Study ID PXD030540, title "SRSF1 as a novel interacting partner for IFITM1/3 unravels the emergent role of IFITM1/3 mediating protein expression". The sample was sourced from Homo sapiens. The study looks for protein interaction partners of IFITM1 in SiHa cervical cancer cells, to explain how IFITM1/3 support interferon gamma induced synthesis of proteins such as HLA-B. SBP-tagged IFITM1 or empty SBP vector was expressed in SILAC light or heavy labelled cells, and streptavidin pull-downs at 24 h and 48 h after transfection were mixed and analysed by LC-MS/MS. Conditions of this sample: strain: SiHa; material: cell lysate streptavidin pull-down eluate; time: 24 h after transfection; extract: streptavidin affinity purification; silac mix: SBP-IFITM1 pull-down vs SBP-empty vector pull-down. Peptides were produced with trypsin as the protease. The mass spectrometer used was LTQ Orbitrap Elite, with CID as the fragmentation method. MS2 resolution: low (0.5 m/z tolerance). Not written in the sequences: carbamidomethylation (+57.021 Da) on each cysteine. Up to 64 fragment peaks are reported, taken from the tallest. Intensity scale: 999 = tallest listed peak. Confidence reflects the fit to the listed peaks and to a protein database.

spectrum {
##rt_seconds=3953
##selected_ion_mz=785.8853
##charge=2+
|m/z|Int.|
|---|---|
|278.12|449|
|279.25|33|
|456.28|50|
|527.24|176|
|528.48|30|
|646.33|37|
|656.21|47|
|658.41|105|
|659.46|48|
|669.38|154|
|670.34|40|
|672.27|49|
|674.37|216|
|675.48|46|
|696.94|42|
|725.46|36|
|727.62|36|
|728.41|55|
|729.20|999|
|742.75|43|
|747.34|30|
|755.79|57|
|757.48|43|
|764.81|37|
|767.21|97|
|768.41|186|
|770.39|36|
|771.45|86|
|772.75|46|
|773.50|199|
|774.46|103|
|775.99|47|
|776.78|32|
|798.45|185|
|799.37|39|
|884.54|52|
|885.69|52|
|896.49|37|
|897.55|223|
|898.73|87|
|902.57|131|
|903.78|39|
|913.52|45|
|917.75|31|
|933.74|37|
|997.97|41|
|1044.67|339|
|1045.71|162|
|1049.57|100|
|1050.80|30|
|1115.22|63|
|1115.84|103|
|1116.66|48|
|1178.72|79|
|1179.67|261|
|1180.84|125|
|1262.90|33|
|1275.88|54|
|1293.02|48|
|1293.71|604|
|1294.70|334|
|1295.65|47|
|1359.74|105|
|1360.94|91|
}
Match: GGPPFAFVEFEDPR(+6)
Match probability: 99%
Mods: a heavy SILAC label on R14
Chemical formula: C68[13C]6H101N17O21
Backbone bonds with an ion: 11 of 13
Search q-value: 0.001
Observed mass: 1569.756 Da
Order not fixed by the main ion series: P4-F5, P13-R14
Annotated peaks: 729.20 y12++ | 1293.71 b12 | 278.12 y2 | 1044.67 y8 | 1294.70 b12 isotope | 897.55 y7 | 674.37 b7 | 773.50 b8 | 798.45 y6 | 527.24 b6 | 1045.71 y8 isotope | 669.38 y5 | 902.57 b9 | 1359.74 y11 | 774.46 b8 isotope | 1049.57 b10 | 1360.94 y11 isotope | 898.73 y7 isotope | 1178.72 b11 | 884.54 b9-H2O | 456.28 b5 | 675.48 b7 isotope | 757.48 y13++ | 670.34 y5 isotope | 799.37 y6 isotope